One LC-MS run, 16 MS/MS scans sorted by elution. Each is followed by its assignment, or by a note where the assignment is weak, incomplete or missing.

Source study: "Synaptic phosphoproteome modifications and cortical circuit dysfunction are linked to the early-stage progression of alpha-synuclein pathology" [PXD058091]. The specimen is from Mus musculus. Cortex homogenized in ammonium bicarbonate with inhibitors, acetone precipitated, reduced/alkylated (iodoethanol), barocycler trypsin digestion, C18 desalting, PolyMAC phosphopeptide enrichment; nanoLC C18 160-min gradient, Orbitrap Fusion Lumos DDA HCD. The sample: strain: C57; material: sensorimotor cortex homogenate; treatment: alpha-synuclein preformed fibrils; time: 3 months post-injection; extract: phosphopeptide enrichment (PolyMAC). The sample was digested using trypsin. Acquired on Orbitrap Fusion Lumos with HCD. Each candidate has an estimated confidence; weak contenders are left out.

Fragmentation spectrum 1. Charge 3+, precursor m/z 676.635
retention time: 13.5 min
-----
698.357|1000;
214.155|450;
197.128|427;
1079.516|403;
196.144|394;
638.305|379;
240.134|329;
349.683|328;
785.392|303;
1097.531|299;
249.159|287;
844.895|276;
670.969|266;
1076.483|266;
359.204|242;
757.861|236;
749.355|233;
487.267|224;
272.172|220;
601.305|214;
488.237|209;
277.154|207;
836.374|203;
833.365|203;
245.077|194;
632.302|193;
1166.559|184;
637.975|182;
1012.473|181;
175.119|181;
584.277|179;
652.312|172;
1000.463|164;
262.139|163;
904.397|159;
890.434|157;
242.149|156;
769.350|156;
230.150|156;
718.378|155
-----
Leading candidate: QLSSPNHS(ph)PSQSPNQSPR, 80%; QLSSPNHSPS(ph)QSPNQSPR, 15%
The fragments leave the site open.
Ion assignments under the best match:
m/z 175.119: y1
m/z 214.155: a2
m/z 242.149: b2
m/z 272.172: y2
m/z 349.683: y6^2
m/z 359.204: y3
m/z 487.267: y4
m/z 584.277: y5-NH3
m/z 601.305: y5
m/z 652.312: y12-H3PO4^2
m/z 698.357: y6
m/z 757.861: y14-H3PO4^2
m/z 785.392: y7
m/z 844.895: y16-H3PO4^2
m/z 1079.516: y10-H2O
m/z 1097.531: y10
m/z 1166.559: y11-H3PO4

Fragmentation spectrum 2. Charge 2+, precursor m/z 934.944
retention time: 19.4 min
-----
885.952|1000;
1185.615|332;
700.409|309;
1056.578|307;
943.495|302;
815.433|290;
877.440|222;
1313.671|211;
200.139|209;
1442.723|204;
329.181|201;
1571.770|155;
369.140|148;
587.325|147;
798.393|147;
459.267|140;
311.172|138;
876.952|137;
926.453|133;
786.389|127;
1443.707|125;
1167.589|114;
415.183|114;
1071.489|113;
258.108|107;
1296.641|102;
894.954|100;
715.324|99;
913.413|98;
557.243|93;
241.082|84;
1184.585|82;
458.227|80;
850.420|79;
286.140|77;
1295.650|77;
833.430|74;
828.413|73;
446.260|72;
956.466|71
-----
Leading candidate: AKEEQELQDIQSRS(ph)K, 65%; AKEEQELQDIQS(ph)RSK, 30%
The fragments leave the site open.
Ion assignments under the best match:
m/z 200.139: b2
m/z 258.108: internal EQ
m/z 311.172: b3-H2O
m/z 329.181: b3
m/z 458.227: b4
m/z 459.267: y4-H3PO4
m/z 557.243: y4
m/z 587.325: y5-H3PO4
m/z 700.409: y6-H3PO4
m/z 715.324: b6
m/z 786.389: y13-H3PO4^2
m/z 798.393: y6
m/z 815.433: y7-H3PO4
m/z 828.413: b7
m/z 885.952: prec-H3PO4^2
m/z 913.413: y7
m/z 943.495: y8-H3PO4
m/z 956.466: b8
m/z 1056.578: y9-H3PO4
m/z 1071.489: b9
m/z 1184.585: b10
m/z 1185.615: y10-H3PO4
m/z 1313.671: y11-H3PO4
m/z 1442.723: y12-H3PO4
m/z 1571.770: y13-H3PO4

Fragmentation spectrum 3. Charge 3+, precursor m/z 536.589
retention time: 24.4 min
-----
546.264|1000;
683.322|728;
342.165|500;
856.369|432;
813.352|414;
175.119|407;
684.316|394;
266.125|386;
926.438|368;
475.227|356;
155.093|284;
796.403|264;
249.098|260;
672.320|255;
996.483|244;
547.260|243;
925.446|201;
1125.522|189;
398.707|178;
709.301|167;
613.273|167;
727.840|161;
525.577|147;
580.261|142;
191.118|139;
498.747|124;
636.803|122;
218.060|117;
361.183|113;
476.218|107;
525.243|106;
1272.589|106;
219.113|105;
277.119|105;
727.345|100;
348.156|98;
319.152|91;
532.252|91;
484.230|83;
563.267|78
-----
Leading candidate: (pyro)-QLELESELQS(ph)LQK, 70%
Ion assignments:
m/z 342.165: y5^2
m/z 398.707: y6^2
m/z 683.322: b6
m/z 796.403: y6
m/z 925.446: b8
Looks chimeric with: HQAFEAELHANADR/3 at m/z 536.92, with y1 175.119, b2 266.125, y3 361.183, y4 475.227, y5 546.264, b6 684.316, b8 926.438

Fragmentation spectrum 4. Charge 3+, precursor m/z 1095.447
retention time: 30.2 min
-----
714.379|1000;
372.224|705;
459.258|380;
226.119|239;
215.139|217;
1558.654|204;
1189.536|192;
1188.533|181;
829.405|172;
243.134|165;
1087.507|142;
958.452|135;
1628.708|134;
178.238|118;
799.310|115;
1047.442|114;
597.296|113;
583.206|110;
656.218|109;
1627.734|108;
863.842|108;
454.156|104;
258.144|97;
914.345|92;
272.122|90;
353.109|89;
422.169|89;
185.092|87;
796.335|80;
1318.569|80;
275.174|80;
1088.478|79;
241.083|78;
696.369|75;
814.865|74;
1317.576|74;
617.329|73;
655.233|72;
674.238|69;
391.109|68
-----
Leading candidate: ELVGDTGSQEGDNEQPS(ph)GSETEEDPSASPQK, 35%; ELVGDTGS(ph)QEGDNEQPSGSETEEDPSASPQK, 20%; ELVGDTGSQEGDNEQPSGS(ph)ETEEDPSASPQK, 20%; ELVGDT(ph)GSQEGDNEQPSGSETEEDPSASPQK, 10%
The fragments leave the site open.
Ion assignments under the best match:
m/z 185.092: internal PS
m/z 215.139: a2
m/z 226.119: internal QP
m/z 243.134: b2
m/z 258.144: y2-NH3
m/z 275.174: y2
m/z 372.224: y3
m/z 459.258: y4
m/z 597.296: b6-H2O
m/z 617.329: y6
m/z 696.369: y7-H2O
m/z 714.379: y7
m/z 829.405: y8
m/z 958.452: y9
m/z 1087.507: y10
m/z 1188.533: y11
m/z 1189.536: y11 isotope
m/z 1317.576: y12
m/z 1318.569: y12 isotope
m/z 1627.734: y16-H3PO4

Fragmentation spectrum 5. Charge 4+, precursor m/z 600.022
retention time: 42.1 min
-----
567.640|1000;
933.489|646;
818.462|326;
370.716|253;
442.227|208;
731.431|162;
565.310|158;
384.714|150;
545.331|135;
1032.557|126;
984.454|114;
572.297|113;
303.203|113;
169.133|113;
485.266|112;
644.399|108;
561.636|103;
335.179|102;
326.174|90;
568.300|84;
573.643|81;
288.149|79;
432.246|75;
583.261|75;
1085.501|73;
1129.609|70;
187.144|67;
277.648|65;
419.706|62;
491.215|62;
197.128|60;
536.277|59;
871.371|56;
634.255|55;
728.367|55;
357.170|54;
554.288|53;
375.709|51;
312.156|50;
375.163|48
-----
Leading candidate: RSS(ph)S(ph)PAELELKDDLQQAHGR, 25%; RS(ph)SS(ph)PAELELKDDLQQAHGR, 20%; RS(ph)S(ph)SPAELELKDDLQQAHGR, 5%
The fragments leave the site open.
Ion assignments under the best match:
m/z 568.300: y5

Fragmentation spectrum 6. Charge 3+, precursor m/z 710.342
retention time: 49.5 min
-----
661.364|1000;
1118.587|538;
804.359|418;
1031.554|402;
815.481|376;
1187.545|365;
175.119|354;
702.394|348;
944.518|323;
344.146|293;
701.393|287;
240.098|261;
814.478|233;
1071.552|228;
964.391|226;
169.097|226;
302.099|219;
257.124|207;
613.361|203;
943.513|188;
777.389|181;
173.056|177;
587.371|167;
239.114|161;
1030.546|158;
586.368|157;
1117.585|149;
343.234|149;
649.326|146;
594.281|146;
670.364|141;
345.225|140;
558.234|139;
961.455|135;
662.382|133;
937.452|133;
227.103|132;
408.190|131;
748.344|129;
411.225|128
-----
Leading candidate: QQPALEQFPEAAAHST(ph)PVK, 65%; QQPALEQFPEAAAHS(ph)TPVK, 25%
The fragments leave the site open.
Ion assignments under the best match:
m/z 239.114: b2-H2O
m/z 240.098: b2-NH3
m/z 257.124: b2
m/z 343.234: y3
m/z 408.190: b4-NH3
m/z 411.225: internal PALE
m/z 594.281: y11^2
m/z 649.326: b6-H2O
m/z 748.344: y6
m/z 777.389: b7-H2O
m/z 961.455: y9
m/z 1187.545: y11

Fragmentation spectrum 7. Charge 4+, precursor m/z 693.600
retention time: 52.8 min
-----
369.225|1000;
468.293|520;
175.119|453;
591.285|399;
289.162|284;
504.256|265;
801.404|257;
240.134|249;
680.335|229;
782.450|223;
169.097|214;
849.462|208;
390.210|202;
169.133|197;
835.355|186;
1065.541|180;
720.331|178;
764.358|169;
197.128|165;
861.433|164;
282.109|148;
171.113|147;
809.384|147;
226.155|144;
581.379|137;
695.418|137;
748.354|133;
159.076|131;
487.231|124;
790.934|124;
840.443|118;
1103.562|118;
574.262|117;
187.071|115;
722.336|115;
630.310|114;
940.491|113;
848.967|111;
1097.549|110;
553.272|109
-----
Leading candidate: AVSSPPTS(ph)PRPGSAATISSSASNIVPPR, 30%; AVSS(ph)PPTSPRPGSAATISSSASNIVPPR, 30%; AVS(ph)SPPTSPRPGSAATISSSASNIVPPR, 15%; AVSSPPTSPRPGS(ph)AATISSSASNIVPPR, 10%
The fragments leave the site open.
Ion assignments under the best match:
m/z 159.076: internal SA
m/z 169.133: internal VP-CO
m/z 171.113: b2
m/z 175.119: y1
m/z 197.128: internal VP
m/z 240.134: b3-H2O
m/z 369.225: y3
m/z 468.293: y4
m/z 581.379: y5
m/z 695.418: y6
m/z 722.336: b15^2
m/z 782.450: y7
m/z 1097.549: y11-NH3
m/z 1103.562: b24-H3PO4^2

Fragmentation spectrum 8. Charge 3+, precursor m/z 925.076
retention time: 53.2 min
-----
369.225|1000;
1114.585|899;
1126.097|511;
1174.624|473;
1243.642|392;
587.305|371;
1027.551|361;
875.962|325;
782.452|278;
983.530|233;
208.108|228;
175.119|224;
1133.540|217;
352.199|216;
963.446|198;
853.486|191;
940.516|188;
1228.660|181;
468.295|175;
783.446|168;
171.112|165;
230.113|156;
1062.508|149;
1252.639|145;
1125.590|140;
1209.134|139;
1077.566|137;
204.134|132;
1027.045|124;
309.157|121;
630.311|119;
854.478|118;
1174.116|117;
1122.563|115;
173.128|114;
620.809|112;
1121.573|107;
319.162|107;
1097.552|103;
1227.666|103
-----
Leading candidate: ISAEDRS(ph)PENTSSSVAVDNFPEVDK, 25%; IS(ph)AEDRSPENTSSSVAVDNFPEVDK, 15%; ISAEDRSPENTSSS(ph)VAVDNFPEVDK, 5%
The fragments leave the site open.
Ion assignments under the best match:
m/z 173.128: a2
m/z 587.305: y5
m/z 963.446: y8
m/z 1062.508: y9
m/z 1133.540: y10

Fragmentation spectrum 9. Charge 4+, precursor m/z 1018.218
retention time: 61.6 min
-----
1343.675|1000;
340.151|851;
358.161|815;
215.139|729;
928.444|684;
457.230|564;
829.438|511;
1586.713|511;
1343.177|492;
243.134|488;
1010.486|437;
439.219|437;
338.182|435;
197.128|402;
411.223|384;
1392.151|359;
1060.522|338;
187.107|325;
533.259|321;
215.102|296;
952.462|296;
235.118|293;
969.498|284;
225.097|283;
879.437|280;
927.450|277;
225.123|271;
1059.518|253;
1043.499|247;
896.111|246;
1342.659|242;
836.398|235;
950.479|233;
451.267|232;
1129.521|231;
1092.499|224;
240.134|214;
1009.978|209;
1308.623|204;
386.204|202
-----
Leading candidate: EIDVLEFGESAPAASKENSAAPSPGRPQS(ph)AS(ph)PAKEEQK, 40%; EIDVLEFGESAPAASKENSAAPS(ph)PGRPQSAS(ph)PAKEEQK, 15%
The fragments leave the site open.
Ion assignments under the best match:
m/z 187.107: internal DV-CO
m/z 215.102: internal DV
m/z 215.139: a2
m/z 225.123: b2-H2O
m/z 240.134: internal APA
m/z 243.134: b2
m/z 340.151: b3-H2O
m/z 358.161: b3
m/z 386.204: y3-H2O
m/z 439.219: b4-H2O
m/z 457.230: b4
m/z 533.259: y4
m/z 829.438: y7
m/z 836.398: y15-H3PO4^2
m/z 928.444: y17-H3PO4^2
m/z 969.498: y9-H3PO4

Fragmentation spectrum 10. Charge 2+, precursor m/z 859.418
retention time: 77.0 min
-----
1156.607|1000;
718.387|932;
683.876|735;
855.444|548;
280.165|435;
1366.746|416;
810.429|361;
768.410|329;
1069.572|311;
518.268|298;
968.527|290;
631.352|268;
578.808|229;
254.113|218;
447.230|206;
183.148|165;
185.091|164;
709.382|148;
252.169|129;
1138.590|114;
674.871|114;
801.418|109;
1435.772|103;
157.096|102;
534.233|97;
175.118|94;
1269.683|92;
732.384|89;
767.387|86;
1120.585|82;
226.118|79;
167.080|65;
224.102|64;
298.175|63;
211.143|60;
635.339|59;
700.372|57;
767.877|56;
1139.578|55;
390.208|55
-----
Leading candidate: SPS(ph)PISTLSHLAGSAGR, 99%
Ion assignments:
m/z 157.096: a2
m/z 167.080: b2-H2O
m/z 175.118: y1
m/z 183.148: internal PI-CO
m/z 185.091: b2
m/z 211.143: internal PI
m/z 254.113: b3-H3PO4
m/z 280.165: internal PIS-H2O
m/z 298.175: internal PIS
m/z 390.208: y4
m/z 447.230: y5
m/z 518.268: y6
m/z 578.808: y12^2
m/z 631.352: y7
m/z 674.871: y14-H2O^2
m/z 683.876: y14^2
m/z 718.387: y15-H3PO4^2
m/z 768.410: y8
m/z 810.429: prec-H3PO4^2
m/z 855.444: y9
m/z 968.527: y10
m/z 1069.572: y11
m/z 1138.590: y12-H2O
m/z 1139.578: y12-NH3
m/z 1156.607: y12
m/z 1269.683: y13
m/z 1366.746: y14
m/z 1435.772: y15-H3PO4

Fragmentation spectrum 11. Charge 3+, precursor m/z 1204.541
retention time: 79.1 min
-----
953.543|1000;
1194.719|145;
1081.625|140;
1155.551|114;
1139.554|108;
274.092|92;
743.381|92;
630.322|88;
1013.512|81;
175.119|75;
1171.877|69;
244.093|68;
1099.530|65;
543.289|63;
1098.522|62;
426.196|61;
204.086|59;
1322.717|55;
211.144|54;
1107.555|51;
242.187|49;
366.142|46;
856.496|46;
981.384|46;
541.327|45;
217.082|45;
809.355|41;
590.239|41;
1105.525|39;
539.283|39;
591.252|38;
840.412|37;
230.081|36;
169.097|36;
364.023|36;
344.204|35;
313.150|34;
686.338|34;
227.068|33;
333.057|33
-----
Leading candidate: IS(ph)ENYSDKS(ph)DVENADESSSSILKPLISPAAER, 10%; IS(ph)ENYSDKSDVENADESSS(ph)SILKPLISPAAER, 10%; IS(ph)ENYSDKSDVENADESS(ph)SSILKPLISPAAER, 10%; IS(ph)ENYSDKSDVENADES(ph)SSSILKPLISPAAER, 10%
The fragments leave the site open.
Ion assignments under the best match:
m/z 169.097: internal PA
m/z 175.119: y1
m/z 211.144: internal PL
m/z 217.082: internal ES
m/z 242.187: internal LK
m/z 244.093: internal EN
m/z 426.196: b4-H3PO4
m/z 541.327: y10^2
m/z 543.289: y5
m/z 630.322: y6
m/z 856.496: y8
m/z 953.543: y9
m/z 1081.625: y10
m/z 1107.555: y21^2
m/z 1171.877: prec-H3PO4^3
m/z 1194.719: y11

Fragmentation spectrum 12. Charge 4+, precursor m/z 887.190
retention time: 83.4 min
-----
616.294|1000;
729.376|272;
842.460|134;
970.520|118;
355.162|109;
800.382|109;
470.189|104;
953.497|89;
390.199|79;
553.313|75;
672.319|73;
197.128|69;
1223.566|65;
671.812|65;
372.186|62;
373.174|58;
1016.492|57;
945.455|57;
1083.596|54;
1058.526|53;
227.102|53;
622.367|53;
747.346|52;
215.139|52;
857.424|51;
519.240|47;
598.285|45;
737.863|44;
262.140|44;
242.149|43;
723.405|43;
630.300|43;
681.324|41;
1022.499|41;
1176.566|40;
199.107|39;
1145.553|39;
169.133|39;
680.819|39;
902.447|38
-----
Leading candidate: VPLSRS(ph)PQAQDTLGSLAGGQTGC(cam)TIQLLPEQDK, 70%; VPLS(ph)RSPQAQDTLGSLAGGQTGC(cam)TIQLLPEQDK, 15%
The fragments leave the site open.
Ion assignments under the best match:
m/z 169.133: a2
m/z 197.128: b2
m/z 199.107: internal PE-CO
m/z 215.139: internal TL
m/z 227.102: internal PE
m/z 242.149: internal IQ
m/z 262.140: y2
m/z 355.162: internal PEQ
m/z 372.186: y3-H2O
m/z 373.174: y3-NH3
m/z 390.199: y3
m/z 470.189: internal PEQD
m/z 519.240: y4
m/z 598.285: y5-H2O
m/z 616.294: y5
m/z 622.367: b6-H3PO4
m/z 671.812: b12-H2O^2
m/z 672.319: b12-H2O^2 isotope
m/z 680.819: b12^2
m/z 681.324: b12^2 isotope
m/z 729.376: y6
m/z 842.460: y7
m/z 945.455: b8
m/z 953.497: y8-NH3
m/z 970.520: y8
m/z 1016.492: b9
m/z 1022.499: b20^2
m/z 1083.596: y9
m/z 1223.566: b24-NH3^2

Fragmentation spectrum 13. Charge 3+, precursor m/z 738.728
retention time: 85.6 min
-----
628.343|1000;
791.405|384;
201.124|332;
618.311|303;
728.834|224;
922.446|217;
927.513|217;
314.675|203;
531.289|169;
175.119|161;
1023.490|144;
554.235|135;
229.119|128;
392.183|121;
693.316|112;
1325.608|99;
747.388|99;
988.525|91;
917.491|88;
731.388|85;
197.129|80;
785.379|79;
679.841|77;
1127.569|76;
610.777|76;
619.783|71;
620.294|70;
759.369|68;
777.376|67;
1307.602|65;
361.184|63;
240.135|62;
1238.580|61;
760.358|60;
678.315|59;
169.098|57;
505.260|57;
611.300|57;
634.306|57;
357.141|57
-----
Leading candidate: KPALPYTPGSDVAGIIESVGDK, 90%
Ion assignments:
m/z 197.129: b4-NH3^2
m/z 505.260: y5
m/z 634.306: y6
m/z 747.388: y7
m/z 917.491: y9
m/z 988.525: y10
m/z 1127.569: b11
Looks chimeric with: DLYANTVLSGGTTMYPGIADR/3 at m/z 739.03, with y1 175.119, b2 229.119, y3 361.184, b3 392.183, y5 531.289, y6 628.343, b7 777.376, y7 791.405, y8 922.446, y9 1023.490, y12 1238.580, y13 1325.608

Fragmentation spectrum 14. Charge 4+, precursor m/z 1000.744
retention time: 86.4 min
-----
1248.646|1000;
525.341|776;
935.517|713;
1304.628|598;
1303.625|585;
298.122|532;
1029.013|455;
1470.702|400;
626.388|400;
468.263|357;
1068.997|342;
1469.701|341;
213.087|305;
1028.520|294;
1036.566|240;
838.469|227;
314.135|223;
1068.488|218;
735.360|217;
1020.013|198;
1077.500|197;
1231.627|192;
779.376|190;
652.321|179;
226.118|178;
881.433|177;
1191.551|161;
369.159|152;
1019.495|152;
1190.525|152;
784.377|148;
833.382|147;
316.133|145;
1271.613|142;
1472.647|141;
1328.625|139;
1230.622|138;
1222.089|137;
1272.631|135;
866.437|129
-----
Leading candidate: IPQEPRPSPEGDPS(ph)PPPPPTPMSALVPDTPPDTPPALK, 80%; IPQEPRPSPEGDPSPPPPPT(ph)PMSALVPDTPPDTPPALK, 10%
The fragments leave the site open.
Ion assignments under the best match:
m/z 213.087: internal DP
m/z 226.118: internal PQ
m/z 298.122: internal PMS-H2O
m/z 314.135: internal SPE
m/z 316.133: internal PMS
m/z 468.263: y9^2
m/z 525.341: y5
m/z 626.388: y6
m/z 652.321: b12^2
m/z 735.360: b14-H3PO4^2
m/z 838.469: y8
m/z 935.517: y9
m/z 1028.520: b20-H3PO4^2
m/z 1029.013: b20-H3PO4^2 isotope
m/z 1036.566: y10
m/z 1068.488: b20-H2O^2
m/z 1068.997: b20-NH3^2
m/z 1077.500: b20^2
m/z 1191.551: b22^2
m/z 1231.627: y12-NH3
m/z 1248.646: y12
m/z 1303.625: b12
m/z 1304.628: b12 isotope
m/z 1469.701: b14-H3PO4
m/z 1470.702: b14-H3PO4 isotope

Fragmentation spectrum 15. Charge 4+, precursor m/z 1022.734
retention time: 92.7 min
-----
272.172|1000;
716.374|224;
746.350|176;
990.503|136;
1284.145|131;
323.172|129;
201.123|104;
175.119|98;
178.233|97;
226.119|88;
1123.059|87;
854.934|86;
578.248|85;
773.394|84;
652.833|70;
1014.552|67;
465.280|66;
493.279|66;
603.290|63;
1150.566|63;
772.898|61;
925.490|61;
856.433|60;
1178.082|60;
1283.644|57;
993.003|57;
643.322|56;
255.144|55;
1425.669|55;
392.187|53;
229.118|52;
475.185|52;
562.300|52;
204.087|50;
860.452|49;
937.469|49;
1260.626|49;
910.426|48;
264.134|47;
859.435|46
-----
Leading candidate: DLYDAMPGS(ph)PPQGLPPQPYPIATHGGSIQYIPFDDPR, 80%
Ion assignments:
m/z 175.119: y1
m/z 201.123: a2
m/z 226.119: internal PQ
m/z 229.118: b2
m/z 255.144: y2-NH3
m/z 272.172: y2
m/z 323.172: internal PPQ
m/z 392.187: b3
m/z 475.185: internal PFDD
m/z 493.279: internal PPQGL
m/z 578.248: b5
m/z 746.350: y6
m/z 859.435: y7
m/z 1150.566: y9
m/z 1178.082: y21-NH3^2
m/z 1283.644: y23^2
m/z 1284.145: y23^2 isotope

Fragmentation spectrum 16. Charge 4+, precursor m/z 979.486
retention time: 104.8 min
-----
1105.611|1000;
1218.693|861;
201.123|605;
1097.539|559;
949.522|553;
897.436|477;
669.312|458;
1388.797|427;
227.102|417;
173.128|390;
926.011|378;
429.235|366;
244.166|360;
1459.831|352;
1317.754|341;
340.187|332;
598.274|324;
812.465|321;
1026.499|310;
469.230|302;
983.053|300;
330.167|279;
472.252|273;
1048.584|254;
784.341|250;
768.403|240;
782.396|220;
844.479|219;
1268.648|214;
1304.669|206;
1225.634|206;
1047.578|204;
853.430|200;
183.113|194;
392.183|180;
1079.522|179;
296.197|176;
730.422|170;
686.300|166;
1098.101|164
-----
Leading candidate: VTLDPELEEALASAS(ph)DTELYDLAAVLGVHNLLNNPK, 40%; VTLDPELEEALAS(ph)ASDTELYDLAAVLGVHNLLNNPK, 35%; VTLDPELEEALASASDT(ph)ELYDLAAVLGVHNLLNNPK, 20%
The fragments leave the site open.
Ion assignments under the best match:
m/z 173.128: a2
m/z 183.113: b2-H2O
m/z 201.123: b2
m/z 227.102: internal PE
m/z 244.166: y2
m/z 296.197: b3-H2O
m/z 330.167: internal TLD
m/z 340.187: internal PEL
m/z 392.183: internal LYD
m/z 429.235: b4
m/z 469.230: internal PELE
m/z 472.252: y4
m/z 598.274: internal PELEE
m/z 669.312: internal PELEEA
m/z 730.422: y14^2
m/z 812.465: y7
m/z 844.479: y16^2
m/z 926.011: y17^2
m/z 949.522: y8
m/z 1026.499: b9
m/z 1048.584: y9
m/z 1079.522: b10-H2O
m/z 1097.539: b10
m/z 1105.611: y10
m/z 1218.693: y11
m/z 1268.648: y24-H3PO4^2
m/z 1317.754: y12
m/z 1388.797: y13
m/z 1459.831: y14